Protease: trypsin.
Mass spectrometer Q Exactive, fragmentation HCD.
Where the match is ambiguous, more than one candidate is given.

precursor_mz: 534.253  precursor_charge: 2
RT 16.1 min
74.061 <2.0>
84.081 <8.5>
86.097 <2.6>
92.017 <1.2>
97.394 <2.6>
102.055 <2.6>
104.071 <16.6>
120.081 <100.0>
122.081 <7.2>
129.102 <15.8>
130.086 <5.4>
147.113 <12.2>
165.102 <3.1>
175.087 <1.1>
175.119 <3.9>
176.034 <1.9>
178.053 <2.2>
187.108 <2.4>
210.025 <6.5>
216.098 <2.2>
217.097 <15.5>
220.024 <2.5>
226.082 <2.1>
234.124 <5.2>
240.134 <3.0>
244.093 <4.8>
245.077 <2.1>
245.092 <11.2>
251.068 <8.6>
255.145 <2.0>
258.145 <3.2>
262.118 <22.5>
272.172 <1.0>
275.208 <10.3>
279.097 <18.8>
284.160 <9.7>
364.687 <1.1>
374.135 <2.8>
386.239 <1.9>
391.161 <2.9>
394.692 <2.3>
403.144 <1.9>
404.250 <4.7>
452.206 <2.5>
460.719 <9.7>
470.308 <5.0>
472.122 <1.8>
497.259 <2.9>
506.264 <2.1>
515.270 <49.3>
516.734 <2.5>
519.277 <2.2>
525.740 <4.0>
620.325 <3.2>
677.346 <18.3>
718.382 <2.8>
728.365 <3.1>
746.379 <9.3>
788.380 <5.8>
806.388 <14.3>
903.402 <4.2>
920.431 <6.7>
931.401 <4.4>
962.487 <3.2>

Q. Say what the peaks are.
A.
* 147.113 = y1+
* 275.208 = y2+
* 404.250 = y3+
* 519.277 = y4+
* 620.325 = y5+
* 677.346 = y6+
* 806.388 = y7+
* 920.431 = y8+
* 460.719 = y8++
* 262.118 = b2+
* 391.161 = b3+
* 129.102 = y1-H2O+
* 130.086 = y1-NH3+
* 386.239 = y3-H2O+
* 788.380 = y7-H2O+
* 394.692 = y7-H2O++
* 452.206 = y8-NH3++
* 245.092 = b2-NH3+
* 374.135 = b3-NH3+
* 234.124 = a2+
* 525.740 = precursor-NH3++
* 216.098 = internal-NE-CO
* 226.082 = internal-NE-H2O
* 240.134 = internal-EK-H2O
* 244.093 = internal-NE
* 245.077 = internal-DE
* 258.145 = internal-EK
* 403.144 = internal-EGTD
* 74.061 = Imm-T
* 84.081 = Imm-K-NH3
* 102.055 = Imm-E
* 120.081 = Imm-F

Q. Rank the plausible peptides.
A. FNEGTDEKK
Estimated probability: 99%

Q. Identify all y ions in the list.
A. y1, y2, y3, y4, y5, y6, y7 and y8.

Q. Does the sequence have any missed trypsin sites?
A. The number of missed sites is 1: after K8.

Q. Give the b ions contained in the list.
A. b2 and b3.